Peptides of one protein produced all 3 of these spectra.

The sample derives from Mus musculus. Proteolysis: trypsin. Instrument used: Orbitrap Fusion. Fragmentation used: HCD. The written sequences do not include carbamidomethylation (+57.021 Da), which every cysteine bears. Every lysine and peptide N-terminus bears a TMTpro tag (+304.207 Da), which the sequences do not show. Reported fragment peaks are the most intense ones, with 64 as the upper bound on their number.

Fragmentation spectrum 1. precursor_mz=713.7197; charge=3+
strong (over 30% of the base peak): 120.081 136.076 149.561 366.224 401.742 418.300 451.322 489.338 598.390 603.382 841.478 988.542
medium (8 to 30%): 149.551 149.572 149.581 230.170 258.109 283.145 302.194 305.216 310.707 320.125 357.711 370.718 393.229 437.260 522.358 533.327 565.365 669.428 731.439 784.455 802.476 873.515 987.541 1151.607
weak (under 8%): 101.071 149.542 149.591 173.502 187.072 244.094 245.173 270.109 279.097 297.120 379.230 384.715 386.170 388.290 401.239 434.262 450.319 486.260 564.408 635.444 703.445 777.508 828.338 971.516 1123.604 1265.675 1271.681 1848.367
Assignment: LANQAADYFGDAFK (99%)
Assigned peaks: 101.071 -> immonium Q, 120.081 -> immonium F, 136.076 -> immonium Y, 187.072 -> int AD, 244.094 -> int GDA, 258.109 -> int AAD, 279.097 -> int DY, 305.216 -> tag ion, 320.125 -> int FGD, 386.170 -> int QAAD, 418.300 -> b1, 451.322 -> y1, 486.260 -> y6-NH3++, 489.338 -> b2, 598.390 -> y2, 603.382 -> b3, 669.428 -> y3, 703.445 -> a4, 731.439 -> b4, 784.455 -> y4, 802.476 -> b5, 841.478 -> y5, 873.515 -> b6, 971.516 -> b7-NH3, 988.542 -> b7, 1123.604 -> a8, 1151.607 -> b8

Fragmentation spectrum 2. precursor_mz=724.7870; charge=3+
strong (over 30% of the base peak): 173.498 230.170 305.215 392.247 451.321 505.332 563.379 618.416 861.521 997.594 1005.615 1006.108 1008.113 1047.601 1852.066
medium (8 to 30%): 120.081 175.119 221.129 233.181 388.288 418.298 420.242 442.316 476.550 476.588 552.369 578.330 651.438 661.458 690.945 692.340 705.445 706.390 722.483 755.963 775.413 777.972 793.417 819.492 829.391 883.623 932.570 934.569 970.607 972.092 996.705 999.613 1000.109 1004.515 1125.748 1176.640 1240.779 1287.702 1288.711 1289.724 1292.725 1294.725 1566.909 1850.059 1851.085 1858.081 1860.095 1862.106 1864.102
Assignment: SLLSNLDEIKK (99%)
Assigned peaks: 305.215 -> tag ion, 392.247 -> b1, 442.316 -> y2++, 451.321 -> y1, 505.332 -> b2, 563.379 -> y4++, 618.416 -> b3, 705.445 -> b4, 777.972 -> y8++, 819.492 -> b5, 861.521 -> b10++, 883.623 -> y2, 932.570 -> b6, 996.705 -> y3, 1047.601 -> b7, 1125.748 -> y4, 1176.640 -> b8, 1240.779 -> y5, 1289.724 -> b9

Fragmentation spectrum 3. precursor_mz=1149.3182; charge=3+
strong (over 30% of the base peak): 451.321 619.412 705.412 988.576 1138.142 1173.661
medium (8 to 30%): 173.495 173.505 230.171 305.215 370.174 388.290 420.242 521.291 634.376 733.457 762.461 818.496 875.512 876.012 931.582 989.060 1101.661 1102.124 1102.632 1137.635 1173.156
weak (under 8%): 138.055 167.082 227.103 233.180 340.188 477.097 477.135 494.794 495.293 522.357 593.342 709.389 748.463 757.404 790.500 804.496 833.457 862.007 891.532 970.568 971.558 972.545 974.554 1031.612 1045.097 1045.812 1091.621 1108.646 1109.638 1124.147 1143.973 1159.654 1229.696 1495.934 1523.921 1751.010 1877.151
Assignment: DTIALLCKPEPELNAAIPSANPAK (99%)
Assigned peaks: 227.103 -> int PE, 305.215 -> tag ion, 340.188 -> int PEL, 370.174 -> int PSAN, 420.242 -> b1, 451.321 -> y1, 494.794 -> y7++, 495.293 -> y7++ isotope, 521.291 -> b2, 522.357 -> y2, 593.342 -> int CK, 619.412 -> y3, 634.376 -> b3, 705.412 -> b4, 733.457 -> y4, 762.461 -> b8++, 790.500 -> a5, 804.496 -> y5, 818.496 -> b5, 875.512 -> b10++, 876.012 -> b10++ isotope, 891.532 -> y6, 931.582 -> b6, 970.568 -> y7-H2O, 971.558 -> y7-NH3, 988.576 -> y7, 1045.097 -> b13++, 1091.621 -> b7, 1101.661 -> y8, 1102.124 -> b14++, 1102.632 -> b14++ isotope, 1137.635 -> b15++, 1173.156 -> b16++, 1173.661 -> b16++ isotope, 1229.696 -> b17++, 1523.921 -> b8

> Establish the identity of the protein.
Programmed cell death 6-interacting protein (Pdcd6ip, Q9WU78).

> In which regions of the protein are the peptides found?
LANQAADYFGDAFK (216-229), DTIALLCKPEPELNAAIPSANPAK (518-541), SLLSNLDEIKK (554-564).

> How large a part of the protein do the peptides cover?
Residues covered: 49; residues in the protein: 869; coverage: 6%.